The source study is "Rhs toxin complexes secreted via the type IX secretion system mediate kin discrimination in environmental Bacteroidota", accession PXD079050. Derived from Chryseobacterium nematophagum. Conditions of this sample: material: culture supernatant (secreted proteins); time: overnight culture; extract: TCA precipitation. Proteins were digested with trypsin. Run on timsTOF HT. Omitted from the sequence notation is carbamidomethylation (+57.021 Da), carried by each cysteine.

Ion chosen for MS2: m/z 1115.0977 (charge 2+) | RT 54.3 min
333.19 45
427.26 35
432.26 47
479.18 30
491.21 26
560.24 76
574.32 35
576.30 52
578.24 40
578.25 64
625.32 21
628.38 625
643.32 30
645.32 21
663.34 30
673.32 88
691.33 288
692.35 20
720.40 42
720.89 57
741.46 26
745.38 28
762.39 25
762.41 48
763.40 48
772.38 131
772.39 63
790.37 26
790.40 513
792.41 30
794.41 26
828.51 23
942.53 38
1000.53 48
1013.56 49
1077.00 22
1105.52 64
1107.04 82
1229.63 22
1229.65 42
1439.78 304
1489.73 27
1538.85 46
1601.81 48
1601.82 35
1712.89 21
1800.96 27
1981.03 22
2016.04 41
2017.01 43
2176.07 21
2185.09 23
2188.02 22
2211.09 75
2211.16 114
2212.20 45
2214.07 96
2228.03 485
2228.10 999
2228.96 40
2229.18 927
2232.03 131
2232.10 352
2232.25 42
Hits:
  LVSEFDVPLN[Deamidated]TANSIPVVTGR (confidence 95%)
PTMs: deamidation on N10; Molecular formula: C99H161N25O33; Calculated monoisotopic mass: 2228.1689 Da; Cleavages seen: 13 of 20; Observed mass: 2228.181 Da
Fragment annotation: 333.19 y3 | 432.26 y4 | 628.38 y6 | 741.46 y7 | 828.51 y8 | 942.53 y9 | 1013.56 y10 | 1229.65 y12 | 1439.78 y14 | 720.40 y14++ | 1538.85 y15 | 1800.96 y17 | 2017.01 y19 | 576.30 b5 | 691.33 b6 | 790.40 b7 | 1000.53 b9 | 1601.81 b15 | 673.32 b6-H2O | 772.39 b7-H2O | 1981.03 b19-NH3 | 2229.18 p | 479.18 int(SEFD) | 720.89 y14++ 13C